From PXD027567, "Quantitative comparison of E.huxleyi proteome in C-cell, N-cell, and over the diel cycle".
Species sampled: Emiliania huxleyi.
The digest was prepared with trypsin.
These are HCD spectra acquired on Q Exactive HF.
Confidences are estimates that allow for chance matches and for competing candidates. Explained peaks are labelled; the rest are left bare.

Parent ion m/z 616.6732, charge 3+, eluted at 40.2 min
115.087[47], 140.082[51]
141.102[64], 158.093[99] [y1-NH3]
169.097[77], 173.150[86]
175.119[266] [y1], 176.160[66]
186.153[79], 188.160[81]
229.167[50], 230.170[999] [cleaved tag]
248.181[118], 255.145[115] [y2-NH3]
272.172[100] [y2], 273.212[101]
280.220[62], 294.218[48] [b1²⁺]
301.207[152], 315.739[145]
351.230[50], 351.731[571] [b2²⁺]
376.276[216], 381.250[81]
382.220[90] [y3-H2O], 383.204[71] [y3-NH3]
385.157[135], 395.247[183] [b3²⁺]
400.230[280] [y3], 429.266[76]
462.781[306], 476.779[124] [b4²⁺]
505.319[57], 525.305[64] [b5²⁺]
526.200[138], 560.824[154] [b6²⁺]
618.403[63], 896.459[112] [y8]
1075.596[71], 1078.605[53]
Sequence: [TMT6plex]-K[TMT6plex]DSYPAVNDQPR
Confidence in the match: almost certain
Modifications: a TMT 6/10/11-plex tag on the N-terminus and a TMT 6/10/11-plex tag on K1
Elemental formula: C75[13C]8H132N20[15N]2O25
Calculated mass: 1846.9943 Da
Precursor error: +1.9 ppm
Backbone bonds with an ion: 9 of 11
From protein: Large ribosomal subunit protein uL18 C-terminal eukaryotes domain-containing protein (EMIHUDRAFT_50610, R1G2L1)
Location: 51-62
Protein's organism: Emiliania huxleyi
Stretches of unproven order: V7-D9